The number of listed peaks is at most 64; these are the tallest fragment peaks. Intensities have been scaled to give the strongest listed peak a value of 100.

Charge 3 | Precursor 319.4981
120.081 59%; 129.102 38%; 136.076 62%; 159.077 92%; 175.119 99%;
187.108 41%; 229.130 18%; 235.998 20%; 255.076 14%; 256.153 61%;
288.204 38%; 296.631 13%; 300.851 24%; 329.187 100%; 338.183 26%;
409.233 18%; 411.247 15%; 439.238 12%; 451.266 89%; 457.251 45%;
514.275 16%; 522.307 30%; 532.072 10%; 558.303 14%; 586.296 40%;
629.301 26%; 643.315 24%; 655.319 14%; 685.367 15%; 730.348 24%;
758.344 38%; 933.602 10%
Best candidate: VSPSEQGPR 99%
Formula: C39H65N13O15
Theoretical neutral mass: 955.4723 Da
Precursor mass error: +0.2 ppm
Explained intensity: 23%
Bond coverage: 4 of 8
Protein: Pleckstrin homology domain-containing family G member 4B (PLEKHG4B, Q96PX9)
Neutral mass: 955.472 Da
Stretches of unproven order: V1-S2, P3-S4, Q6-P8
Fragment assignments:
| m/z | ion |
|---|---|
| 175.119 | y1 |
| 457.251 | y4 |
| 187.108 | b2 |
| 586.296 | y5 |
| 229.130 | y4++ |
| 655.319 | y6-H2O |
| 439.238 | y4-H2O |

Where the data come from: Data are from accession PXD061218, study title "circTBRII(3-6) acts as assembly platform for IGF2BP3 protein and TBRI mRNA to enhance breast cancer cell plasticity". Taxon: Homo sapiens. The protein sample was treated with trypsin for digestion. Note that the data were acquired on Orbitrap Exploris 480 with HCD fragmentation.